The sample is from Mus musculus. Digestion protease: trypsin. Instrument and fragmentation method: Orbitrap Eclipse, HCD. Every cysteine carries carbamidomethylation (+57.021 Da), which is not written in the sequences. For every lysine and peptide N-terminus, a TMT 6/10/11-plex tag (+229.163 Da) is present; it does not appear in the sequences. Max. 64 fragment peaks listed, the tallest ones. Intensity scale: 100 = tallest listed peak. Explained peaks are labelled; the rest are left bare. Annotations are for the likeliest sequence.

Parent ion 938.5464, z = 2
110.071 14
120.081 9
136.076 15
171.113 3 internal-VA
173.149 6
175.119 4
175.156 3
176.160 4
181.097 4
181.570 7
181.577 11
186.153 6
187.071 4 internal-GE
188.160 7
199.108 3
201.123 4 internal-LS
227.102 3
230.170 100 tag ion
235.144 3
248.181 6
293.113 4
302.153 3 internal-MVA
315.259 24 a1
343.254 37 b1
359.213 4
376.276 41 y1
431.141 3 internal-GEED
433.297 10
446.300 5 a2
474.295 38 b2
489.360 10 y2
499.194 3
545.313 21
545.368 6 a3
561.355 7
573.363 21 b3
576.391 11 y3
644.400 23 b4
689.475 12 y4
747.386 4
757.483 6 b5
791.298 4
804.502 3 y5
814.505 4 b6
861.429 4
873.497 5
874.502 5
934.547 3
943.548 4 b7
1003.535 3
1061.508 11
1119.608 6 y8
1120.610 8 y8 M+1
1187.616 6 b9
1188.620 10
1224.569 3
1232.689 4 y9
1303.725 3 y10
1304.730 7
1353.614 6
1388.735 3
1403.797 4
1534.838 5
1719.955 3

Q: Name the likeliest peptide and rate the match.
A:
* IMVALGEEDLSIK, 99%

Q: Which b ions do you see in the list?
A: b1, b2, b3, b4, b5, b6, b7 and b9.